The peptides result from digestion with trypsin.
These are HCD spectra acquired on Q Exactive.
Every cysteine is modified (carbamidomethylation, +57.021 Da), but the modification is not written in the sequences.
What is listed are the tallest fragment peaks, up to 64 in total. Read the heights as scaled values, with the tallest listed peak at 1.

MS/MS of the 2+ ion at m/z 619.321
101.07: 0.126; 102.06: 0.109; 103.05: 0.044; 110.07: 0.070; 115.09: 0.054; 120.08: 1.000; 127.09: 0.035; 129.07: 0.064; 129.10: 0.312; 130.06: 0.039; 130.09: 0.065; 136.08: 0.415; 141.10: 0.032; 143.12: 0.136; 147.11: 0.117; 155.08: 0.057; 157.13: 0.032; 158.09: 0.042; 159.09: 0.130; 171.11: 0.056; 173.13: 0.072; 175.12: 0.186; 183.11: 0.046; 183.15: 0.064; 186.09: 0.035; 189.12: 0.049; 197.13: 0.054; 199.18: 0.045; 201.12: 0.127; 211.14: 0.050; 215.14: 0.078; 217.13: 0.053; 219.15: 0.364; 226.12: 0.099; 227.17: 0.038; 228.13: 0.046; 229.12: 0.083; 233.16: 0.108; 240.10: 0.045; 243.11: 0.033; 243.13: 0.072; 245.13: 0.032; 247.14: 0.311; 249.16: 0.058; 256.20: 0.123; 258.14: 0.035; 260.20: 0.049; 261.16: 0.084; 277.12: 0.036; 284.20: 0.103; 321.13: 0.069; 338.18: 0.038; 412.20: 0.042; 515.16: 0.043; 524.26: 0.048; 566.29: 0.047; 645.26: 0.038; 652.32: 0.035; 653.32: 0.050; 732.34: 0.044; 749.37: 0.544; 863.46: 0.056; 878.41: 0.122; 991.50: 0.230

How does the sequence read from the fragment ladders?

Precursor neutral mass is 1236.627 Da (m/z 619.321, charge state 2+).

y fragments, read from the C-terminus, starting with one water and one proton (19.018):
y1 175.12: +156.10 = R
y2 338.18: +163.06 = Y
y3 524.26: +186.08 = W
y4 652.32: +128.06 = Q
y5 749.37: +97.05 = P
y6 878.41: +129.04 = E
y7 991.50: +113.09 = L/I
The gap from the last y ion to the whole peptide (MH+) is 246.13, which corresponds to a gap that could be F + V

Reading, N- to C-terminus: <gap 246.13>LEPQWYR (unresolved stretches are given as masses). Leu and Ile weigh the same, so both are written L.

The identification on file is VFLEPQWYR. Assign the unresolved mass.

246.13 Da is VF, whose residues add up to 246.137.
Whole peptide: calculated 1236.629 Da, measured 1236.627.

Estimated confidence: 99%
Labelled peaks: 120.08 -> imm. F, 749.37 -> y5, 136.08 -> imm. Y, 219.15 -> a2, 247.14 -> b2, 991.50 -> y7, 175.12 -> y1, 159.09 -> imm. W, 101.07 -> imm. Q, 878.41 -> y6, 102.06 -> imm. E, 233.16 -> FL-CO internal, 226.12 -> PQ internal, 261.16 -> FL internal, 215.14 -> LE-CO internal, 243.13 -> LE internal, 524.26 -> y3, 732.34 -> y5-NH3, 158.09 -> y1-NH3, 412.20 -> PQW internal, 338.18 -> y2, 652.32 -> y4